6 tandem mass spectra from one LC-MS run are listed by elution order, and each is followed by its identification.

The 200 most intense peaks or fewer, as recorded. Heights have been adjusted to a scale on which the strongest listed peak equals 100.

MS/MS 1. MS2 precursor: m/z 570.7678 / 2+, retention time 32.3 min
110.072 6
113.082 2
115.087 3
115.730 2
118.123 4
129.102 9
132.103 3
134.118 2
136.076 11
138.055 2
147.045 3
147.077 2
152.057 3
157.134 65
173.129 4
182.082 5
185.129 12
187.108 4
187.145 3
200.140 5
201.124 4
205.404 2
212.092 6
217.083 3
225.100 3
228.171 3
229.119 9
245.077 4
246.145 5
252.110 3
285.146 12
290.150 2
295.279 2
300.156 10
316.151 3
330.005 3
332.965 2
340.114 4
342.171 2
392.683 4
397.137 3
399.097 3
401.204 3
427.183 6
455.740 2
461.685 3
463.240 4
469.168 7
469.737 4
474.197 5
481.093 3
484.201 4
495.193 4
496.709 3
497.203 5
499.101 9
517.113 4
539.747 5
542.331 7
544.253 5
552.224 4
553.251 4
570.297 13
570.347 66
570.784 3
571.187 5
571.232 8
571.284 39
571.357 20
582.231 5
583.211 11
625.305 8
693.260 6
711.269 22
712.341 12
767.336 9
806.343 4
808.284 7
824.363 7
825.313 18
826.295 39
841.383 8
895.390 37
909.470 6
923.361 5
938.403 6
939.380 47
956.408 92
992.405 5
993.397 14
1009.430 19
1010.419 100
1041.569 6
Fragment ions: 132.103: y1, 246.145: y2, 625.305: y5, 712.341: y6, 841.383: y7, 956.408: y8, 185.129: b2, 300.156: b3, 767.336: b7, 895.390: b8, 1009.430: b9, 229.119: y2-NH3, 824.363: y7-NH3, 938.403: y8-H2O, 939.380: y8-NH3, 992.405: b9-NH3, 496.709: b9-NH3 2+, 157.134: a2, 217.083: ES internal, 225.100: SH internal, 245.077: DE internal, 252.110: HN internal, 469.168: DESH internal, 110.072: immonium H
Match: ALDESHNQNL
How sure: 0.99
Alternative assignments: none close

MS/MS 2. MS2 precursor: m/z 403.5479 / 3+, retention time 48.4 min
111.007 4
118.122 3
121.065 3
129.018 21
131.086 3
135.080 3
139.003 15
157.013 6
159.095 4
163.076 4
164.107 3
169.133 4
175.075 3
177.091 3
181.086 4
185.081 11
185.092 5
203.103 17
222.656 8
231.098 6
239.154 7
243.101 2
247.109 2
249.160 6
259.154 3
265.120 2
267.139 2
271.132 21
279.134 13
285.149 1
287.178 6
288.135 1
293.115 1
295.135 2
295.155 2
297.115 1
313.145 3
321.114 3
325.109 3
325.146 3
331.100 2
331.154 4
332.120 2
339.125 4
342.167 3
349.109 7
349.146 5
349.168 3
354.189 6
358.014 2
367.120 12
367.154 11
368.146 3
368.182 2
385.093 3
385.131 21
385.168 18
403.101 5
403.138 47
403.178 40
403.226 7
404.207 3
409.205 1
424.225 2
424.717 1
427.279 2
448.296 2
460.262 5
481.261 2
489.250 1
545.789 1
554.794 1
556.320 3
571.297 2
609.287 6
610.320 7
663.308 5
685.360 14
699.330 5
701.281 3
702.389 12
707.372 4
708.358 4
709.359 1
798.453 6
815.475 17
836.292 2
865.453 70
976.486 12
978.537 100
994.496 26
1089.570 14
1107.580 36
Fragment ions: 222.656: y3 2+, 287.178: y4 2+, 702.389: y5, 815.475: y6, 978.537: y7, 1107.580: y8, 231.098: b2, 427.279: y3-NH3, 556.320: y4-NH3, 685.360: y5-NH3, 798.453: y6-NH3, 481.261: y7-NH3 2+, 1089.570: y8-H2O, 203.103: a2, 571.297: EERR internal
Match: TEYLEERRI
How sure: 0.99
Alternative assignments: none close

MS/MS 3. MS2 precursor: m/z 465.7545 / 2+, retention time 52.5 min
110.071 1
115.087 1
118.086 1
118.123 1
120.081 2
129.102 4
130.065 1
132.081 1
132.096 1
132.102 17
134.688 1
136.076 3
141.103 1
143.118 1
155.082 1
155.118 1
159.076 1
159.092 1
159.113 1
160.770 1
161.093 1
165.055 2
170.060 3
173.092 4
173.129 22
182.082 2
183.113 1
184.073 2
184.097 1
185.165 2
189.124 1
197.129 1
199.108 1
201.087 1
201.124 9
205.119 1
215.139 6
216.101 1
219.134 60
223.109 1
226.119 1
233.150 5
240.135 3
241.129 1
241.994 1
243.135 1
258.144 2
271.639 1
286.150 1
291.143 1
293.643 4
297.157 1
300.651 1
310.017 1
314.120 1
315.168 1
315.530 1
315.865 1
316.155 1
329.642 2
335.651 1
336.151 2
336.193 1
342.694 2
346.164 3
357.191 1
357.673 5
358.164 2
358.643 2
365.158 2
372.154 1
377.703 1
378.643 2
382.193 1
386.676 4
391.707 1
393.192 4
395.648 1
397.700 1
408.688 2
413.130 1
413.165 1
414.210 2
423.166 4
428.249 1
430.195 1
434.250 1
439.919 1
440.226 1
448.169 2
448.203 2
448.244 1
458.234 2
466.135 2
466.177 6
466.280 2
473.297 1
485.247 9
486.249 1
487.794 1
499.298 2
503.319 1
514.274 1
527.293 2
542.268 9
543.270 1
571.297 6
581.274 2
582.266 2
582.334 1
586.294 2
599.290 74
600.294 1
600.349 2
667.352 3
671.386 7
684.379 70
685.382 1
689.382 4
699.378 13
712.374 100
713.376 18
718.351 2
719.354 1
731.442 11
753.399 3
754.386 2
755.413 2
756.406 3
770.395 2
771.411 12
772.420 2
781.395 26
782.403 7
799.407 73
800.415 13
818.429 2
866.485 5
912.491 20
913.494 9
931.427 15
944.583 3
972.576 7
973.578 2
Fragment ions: 132.102: y1, 219.134: y2, 286.150: b2, 357.191: b3, 414.210: b4, 485.247: b5, 542.268: b6, 271.639: b6 2+, 599.290: b7, 712.374: b8, 799.407: b9, 201.124: y2-H2O, 428.249: y5-H2O, 581.274: b7-H2O, 582.266: b7-NH3, 291.143: b7-H2O 2+, 781.395: b9-H2O, 514.274: a6, 571.297: a7, 684.379: a8, 771.411: a9, 173.092: EA-CO internal, 201.087: EA internal, 240.135: GLS-H2O internal, 258.144: GLS internal, 315.168: GGLS internal, 486.249: b5 13C, 543.270: b6 13C, 600.294: b7 13C, 685.382: a8 13C, 713.376: b8 13C, 772.420: a9 13C, 782.403: b9-H2O 13C, 800.415: b9 13C
Match: REAGAGGLSI
How sure: 0.99
Alternative assignments: none close

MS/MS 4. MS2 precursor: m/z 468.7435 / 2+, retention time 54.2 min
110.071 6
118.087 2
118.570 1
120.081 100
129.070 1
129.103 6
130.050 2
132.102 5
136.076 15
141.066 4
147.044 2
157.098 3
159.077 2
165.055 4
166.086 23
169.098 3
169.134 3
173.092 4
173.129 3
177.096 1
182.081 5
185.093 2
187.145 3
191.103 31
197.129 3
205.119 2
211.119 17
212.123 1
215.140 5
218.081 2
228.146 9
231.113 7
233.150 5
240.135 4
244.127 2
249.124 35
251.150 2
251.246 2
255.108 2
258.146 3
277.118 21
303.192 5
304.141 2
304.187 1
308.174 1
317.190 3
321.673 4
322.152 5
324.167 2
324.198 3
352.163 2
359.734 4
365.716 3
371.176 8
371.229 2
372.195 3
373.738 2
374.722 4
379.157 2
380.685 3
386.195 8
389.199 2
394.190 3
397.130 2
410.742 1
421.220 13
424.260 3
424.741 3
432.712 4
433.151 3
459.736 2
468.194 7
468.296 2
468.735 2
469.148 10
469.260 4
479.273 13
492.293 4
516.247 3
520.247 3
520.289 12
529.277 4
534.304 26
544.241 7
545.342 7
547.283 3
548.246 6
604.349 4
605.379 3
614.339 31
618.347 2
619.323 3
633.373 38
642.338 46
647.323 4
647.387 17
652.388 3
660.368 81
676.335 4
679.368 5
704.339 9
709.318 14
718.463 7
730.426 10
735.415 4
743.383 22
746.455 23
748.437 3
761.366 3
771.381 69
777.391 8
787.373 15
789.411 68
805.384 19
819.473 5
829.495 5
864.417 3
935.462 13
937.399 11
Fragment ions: 132.102: y1, 233.150: y2, 545.342: y5, 660.368: y6, 789.411: y7, 277.118: b2, 548.246: b4, 647.323: b5, 704.339: b6, 805.384: b7, 215.140: y2-H2O, 371.229: y4-H2O, 787.373: b7-H2O, 394.190: b7-H2O 2+, 249.124: a2, 619.323: a5, 777.391: a7, 459.736: precursor-H2O 2+, 240.135: VGT-H2O internal, 258.146: VGT internal, 120.081: immonium F
Match: FEDRVGTI
How sure: 0.99
Alternative assignments: none close

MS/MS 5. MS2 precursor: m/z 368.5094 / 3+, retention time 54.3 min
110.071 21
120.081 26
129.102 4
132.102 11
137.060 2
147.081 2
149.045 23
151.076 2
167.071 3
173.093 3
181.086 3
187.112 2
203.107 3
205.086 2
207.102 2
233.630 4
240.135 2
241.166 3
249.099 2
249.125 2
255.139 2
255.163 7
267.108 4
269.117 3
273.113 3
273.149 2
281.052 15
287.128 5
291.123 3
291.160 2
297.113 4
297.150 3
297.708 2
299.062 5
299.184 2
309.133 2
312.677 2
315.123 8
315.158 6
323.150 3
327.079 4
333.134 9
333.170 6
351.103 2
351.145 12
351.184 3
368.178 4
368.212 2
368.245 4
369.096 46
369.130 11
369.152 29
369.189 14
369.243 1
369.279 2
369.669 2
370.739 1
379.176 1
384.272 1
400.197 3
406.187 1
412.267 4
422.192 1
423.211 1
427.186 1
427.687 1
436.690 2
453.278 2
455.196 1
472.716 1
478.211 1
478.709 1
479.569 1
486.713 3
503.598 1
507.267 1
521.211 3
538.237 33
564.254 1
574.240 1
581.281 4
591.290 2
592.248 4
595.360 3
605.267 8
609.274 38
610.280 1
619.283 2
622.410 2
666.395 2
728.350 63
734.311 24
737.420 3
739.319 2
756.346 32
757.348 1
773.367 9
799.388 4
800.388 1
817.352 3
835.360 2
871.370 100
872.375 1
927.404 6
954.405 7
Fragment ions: 132.102: y1, 267.108: b2, 423.211: b3, 538.237: b4, 609.274: b5, 756.346: b6, 871.370: b7, 486.713: b8 2+, 249.099: b2-H2O, 406.187: b3-NH3, 521.211: b4-NH3, 592.248: b5-NH3, 739.319: b6-NH3, 427.186: b7-H2O 2+, 954.405: b8-H2O, 581.281: a5, 728.350: a6, 110.071: immonium H, 120.081: immonium F, 610.280: b5 13C, 757.348: b6 13C, 872.375: b7 13C
Match: HERDAFDTL
How sure: 0.99
Alternative assignments: none close

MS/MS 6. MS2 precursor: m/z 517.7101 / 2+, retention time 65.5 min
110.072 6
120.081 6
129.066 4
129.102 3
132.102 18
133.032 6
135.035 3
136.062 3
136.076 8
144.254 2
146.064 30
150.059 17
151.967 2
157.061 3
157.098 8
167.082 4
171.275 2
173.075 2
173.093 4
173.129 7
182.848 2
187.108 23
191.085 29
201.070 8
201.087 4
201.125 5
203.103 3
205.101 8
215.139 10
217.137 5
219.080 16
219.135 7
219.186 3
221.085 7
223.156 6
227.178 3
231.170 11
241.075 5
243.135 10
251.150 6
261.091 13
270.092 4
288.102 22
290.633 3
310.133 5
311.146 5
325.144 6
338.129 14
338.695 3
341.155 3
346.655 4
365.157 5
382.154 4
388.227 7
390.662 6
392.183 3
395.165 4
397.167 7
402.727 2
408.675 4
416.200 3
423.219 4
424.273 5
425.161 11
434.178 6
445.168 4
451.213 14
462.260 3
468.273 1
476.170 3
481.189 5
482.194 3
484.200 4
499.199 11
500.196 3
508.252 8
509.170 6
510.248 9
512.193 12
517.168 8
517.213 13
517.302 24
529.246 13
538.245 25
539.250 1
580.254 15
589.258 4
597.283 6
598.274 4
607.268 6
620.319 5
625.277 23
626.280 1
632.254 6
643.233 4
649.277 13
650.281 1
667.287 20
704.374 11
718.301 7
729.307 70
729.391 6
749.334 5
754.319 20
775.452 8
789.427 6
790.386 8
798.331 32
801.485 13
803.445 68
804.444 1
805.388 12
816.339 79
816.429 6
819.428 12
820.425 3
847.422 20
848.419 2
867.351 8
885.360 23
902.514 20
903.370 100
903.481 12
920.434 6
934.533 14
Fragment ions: 150.059: y1, 392.183: y3, 529.246: y4, 632.254: y5, 729.307: y6, 365.157: y6 2+, 816.339: y7, 408.675: y7 2+, 903.370: y8, 219.080: b2, 643.233: b6, 885.360: b8, 261.091: y2-H2O, 798.331: y7-H2O, 201.070: b2-H2O, 288.102: b3-H2O, 867.351: b8-H2O, 434.178: b8-H2O 2+, 191.085: a2, 338.129: PCH internal, 425.161: SPCH internal, 451.213: PCHI internal, 580.254: PCHIE internal, 110.072: immonium H
Match: MSSPCHIEM
How sure: 0.99
Alternative assignments: none close

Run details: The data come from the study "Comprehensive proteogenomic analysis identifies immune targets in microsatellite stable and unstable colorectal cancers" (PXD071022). The specimen is from Homo sapiens. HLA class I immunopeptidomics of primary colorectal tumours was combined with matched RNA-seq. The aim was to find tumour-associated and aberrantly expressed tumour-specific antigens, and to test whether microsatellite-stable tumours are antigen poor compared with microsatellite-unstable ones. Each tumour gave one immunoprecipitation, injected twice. The peptides went into the measurement without being digested by a protease. Instrument of acquisition: Orbitrap Ascend.